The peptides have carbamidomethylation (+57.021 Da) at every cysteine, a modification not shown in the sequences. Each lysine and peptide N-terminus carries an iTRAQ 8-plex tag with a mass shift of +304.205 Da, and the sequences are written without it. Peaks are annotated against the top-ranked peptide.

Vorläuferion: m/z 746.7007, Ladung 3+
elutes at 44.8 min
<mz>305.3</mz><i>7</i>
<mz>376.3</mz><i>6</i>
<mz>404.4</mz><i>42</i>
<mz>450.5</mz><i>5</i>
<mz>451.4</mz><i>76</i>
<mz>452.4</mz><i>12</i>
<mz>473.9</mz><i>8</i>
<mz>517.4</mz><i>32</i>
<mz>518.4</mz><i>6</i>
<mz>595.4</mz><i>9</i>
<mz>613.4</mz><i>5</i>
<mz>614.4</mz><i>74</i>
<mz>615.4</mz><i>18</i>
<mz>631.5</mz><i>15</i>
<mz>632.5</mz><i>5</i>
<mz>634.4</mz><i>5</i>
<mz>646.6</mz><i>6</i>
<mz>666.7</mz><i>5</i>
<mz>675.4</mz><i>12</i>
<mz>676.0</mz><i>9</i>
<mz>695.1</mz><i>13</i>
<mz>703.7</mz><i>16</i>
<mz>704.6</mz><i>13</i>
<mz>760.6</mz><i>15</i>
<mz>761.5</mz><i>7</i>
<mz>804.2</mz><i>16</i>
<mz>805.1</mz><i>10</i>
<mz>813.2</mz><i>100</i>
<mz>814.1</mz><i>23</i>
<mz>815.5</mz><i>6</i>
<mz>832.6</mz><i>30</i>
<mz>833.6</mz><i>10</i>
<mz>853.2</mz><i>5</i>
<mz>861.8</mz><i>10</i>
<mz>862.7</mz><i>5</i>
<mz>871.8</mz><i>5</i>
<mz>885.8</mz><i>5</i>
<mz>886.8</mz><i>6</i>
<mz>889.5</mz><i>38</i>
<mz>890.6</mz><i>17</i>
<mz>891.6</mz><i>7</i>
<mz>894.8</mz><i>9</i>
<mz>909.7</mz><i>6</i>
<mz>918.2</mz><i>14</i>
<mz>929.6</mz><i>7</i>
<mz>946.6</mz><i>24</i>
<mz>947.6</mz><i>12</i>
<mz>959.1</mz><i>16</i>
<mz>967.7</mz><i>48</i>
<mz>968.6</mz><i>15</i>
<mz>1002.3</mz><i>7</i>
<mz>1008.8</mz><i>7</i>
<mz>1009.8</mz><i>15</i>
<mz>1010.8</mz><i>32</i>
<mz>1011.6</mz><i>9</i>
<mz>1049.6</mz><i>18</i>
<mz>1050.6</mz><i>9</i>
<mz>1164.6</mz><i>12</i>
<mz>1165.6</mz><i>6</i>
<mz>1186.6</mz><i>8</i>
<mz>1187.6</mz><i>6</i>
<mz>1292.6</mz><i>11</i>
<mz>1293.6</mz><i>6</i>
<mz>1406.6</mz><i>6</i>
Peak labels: 451.4: y1 +K | 614.4: y2 +Y | 832.6: y3 +W(+31.99) | 946.6: y4 +N | 473.9: y4++ | 595.4: y6++ +DQ | 675.4: y7++ +C | 861.8: y10++ +NEE | 918.2: y11++ +L | 404.4: b1 +V | 517.4: b2 +L | 631.5: b3 +N | 760.6: b4 +E | 889.5: b5 +E | 1049.6: b6 +C | 1164.6: b7 +D | 1292.6: b8 +Q | 1406.6: b9 +N | 703.7: b9++ | 813.2: b10++ +W(+31.99) | 894.8: b11++ +Y | 815.5: y3-NH3 | 929.6: y4-NH3 | 613.4: b3-H2O | 695.1: b9-H2O++ | 376.3: a1 | 804.2: y9++ or b10-H2O++ | 452.4: y1 isotope | 518.4: b2 isotope | 615.4: y2 isotope | 632.5: b3 isotope | 761.5: b4 isotope | 833.6: y3 isotope | 890.6: b5 isotope | 947.6: y4 isotope | 1050.6: b6 isotope | 1165.6: b7 isotope | 1293.6: b8 isotope
Shortlist:
- VLNEECDQNW(+31.99)YK | very likely
Mods: dioxidation on W10 | Formula: C83[13C]14H148N24[15N]2O32S | Precursor error: -3.6 ppm | Neutral mass: 2237.080 Da | Order taken from the database: none

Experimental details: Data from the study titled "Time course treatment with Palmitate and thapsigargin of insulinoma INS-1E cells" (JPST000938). Origin (species): Rattus rattus. The sample: material: INS-1E insulinoma cells; strain: INS-1E. The sample was digested using trypsin. Instrument = LTQ Orbitrap Velos; fragmentation = CID. Low-resolution MS/MS; allow 0.5 m/z on fragment masses.